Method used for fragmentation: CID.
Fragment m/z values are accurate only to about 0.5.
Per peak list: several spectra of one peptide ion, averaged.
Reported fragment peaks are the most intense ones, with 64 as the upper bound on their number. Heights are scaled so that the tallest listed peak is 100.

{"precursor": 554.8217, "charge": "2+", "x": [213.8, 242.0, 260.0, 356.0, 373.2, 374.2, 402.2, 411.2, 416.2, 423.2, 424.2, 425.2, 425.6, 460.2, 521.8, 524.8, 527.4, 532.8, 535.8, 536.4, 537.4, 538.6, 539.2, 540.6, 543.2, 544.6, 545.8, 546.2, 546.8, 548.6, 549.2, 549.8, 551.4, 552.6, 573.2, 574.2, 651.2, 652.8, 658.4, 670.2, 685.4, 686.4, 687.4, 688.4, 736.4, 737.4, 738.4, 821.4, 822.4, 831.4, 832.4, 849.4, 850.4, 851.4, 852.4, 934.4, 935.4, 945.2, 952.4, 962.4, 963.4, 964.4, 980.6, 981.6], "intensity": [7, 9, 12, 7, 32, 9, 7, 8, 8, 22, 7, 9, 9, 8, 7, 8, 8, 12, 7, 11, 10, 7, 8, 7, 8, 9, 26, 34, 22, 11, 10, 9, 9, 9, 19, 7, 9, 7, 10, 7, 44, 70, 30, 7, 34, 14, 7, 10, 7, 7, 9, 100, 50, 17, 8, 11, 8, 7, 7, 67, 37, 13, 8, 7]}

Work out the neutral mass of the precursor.
1107.629 Da = 2 × (m/z − 1.00728).

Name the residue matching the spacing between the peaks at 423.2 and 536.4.
The gap is 113.2, which matches leucine or isoleucine (L/I), residue mass 113.1.

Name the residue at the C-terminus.
Lysine, i.e. K.

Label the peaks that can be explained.
y(2) +LK at 260.0 | y(3) +Y at 423.2 | y(4) +L at 536.4 | y(6) +SL at 736.4 | y(8) +TD at 952.4 | b(3) +RTD at 373.2 | b(4) +S at 460.2 | b(5) +L at 573.2 | b(6) +L at 686.4 | b(7) +Y at 849.4 | b(8) +L at 962.4 | y(2)-H2O at 242.0 | b(3)-NH3 at 356.0 | b(7)-H2O at 831.4 | b(7)-NH3 at 832.4 | y(8)-H2O or a(8) at 934.4 | parent-H2O^2+ at 546.2 | b(3) isotope at 374.2 | y(3) isotope at 424.2 | b(5) isotope at 574.2 | b(6) isotope at 687.4 | y(6) isotope at 737.4 | b(7) isotope at 850.4 | b(8) isotope at 963.4

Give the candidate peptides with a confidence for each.
RTDSLLYLK
How sure: confident, 99%

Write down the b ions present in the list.
b3, b4, b5, b6, b7 and b8.

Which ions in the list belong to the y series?
y2, y3, y4, y6 and y8.

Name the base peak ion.
It is b(7) at m/z 849.4: the first 7 residues (RTDSLLY), charge 1+.

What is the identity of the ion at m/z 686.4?
The ion at m/z 686.4 is b(6), corresponding to the first 6 residues (RTDSLL), charge 1+.